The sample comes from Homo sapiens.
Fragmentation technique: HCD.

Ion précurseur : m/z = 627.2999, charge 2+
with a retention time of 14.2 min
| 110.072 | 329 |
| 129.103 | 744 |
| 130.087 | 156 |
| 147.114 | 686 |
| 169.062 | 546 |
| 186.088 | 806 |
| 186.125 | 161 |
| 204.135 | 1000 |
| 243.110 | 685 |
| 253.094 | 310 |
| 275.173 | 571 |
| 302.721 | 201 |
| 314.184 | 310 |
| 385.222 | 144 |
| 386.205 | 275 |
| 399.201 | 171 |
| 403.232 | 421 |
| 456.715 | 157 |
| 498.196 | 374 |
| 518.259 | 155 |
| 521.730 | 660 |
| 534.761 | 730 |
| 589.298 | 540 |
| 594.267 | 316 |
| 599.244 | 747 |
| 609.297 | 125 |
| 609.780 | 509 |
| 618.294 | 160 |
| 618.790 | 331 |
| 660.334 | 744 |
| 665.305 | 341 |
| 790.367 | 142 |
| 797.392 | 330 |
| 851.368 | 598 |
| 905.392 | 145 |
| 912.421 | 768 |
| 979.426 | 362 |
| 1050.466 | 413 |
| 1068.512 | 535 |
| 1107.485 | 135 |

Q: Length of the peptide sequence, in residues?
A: 13 amino acid residues.

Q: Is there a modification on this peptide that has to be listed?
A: Yes, it carries deamidation on N5.

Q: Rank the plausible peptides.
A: GQGVN[+0.9840]HAADQAGK, probability 99%

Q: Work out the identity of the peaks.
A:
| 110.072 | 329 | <imm. H>
| 129.103 | 744 | <y1-H2O>
| 130.087 | 156 | <y1-NH3>
| 147.114 | 686 | <y1>
| 169.062 | 546 | <b2-NH3>
| 186.088 | 806 | <b2>
| 186.125 | 161 | <y2-H2O>
| 204.135 | 1000 | <y2>
| 243.110 | 685 | <b3>
| 253.094 | 310 | <internal N[+0.9840]H>
| 275.173 | 571 | <y3>
| 302.721 | 201 | <?>
| 314.184 | 310 | <?>
| 385.222 | 144 | <y4-H2O>
| 386.205 | 275 | <y4-NH3>
| 399.201 | 171 | <y8 2+>
| 403.232 | 421 | <y4>
| 456.715 | 157 | <y9 2+>
| 498.196 | 374 | <?>
| 518.259 | 155 | <y5>
| 521.730 | 660 | <?>
| 534.761 | 730 | <y11 2+>
| 589.298 | 540 | <y6>
| 594.267 | 316 | <b6>
| 599.244 | 747 | <?>
| 609.297 | 125 | <?>
| 609.780 | 509 | <?>
| 618.294 | 160 | <prec-H2O 2+>
| 618.790 | 331 | <prec-NH3 2+>
| 660.334 | 744 | <y7>
| 665.305 | 341 | <b7>
| 790.367 | 142 | <?>
| 797.392 | 330 | <y8>
| 851.368 | 598 | <b9>
| 905.392 | 145 | <?>
| 912.421 | 768 | <y9>
| 979.426 | 362 | <b10>
| 1050.466 | 413 | <b11>
| 1068.512 | 535 | <y11>
| 1107.485 | 135 | <b12>

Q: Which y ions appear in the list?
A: y1, y2, y3, y4, y5, y6, y7, y8, y9 and y11.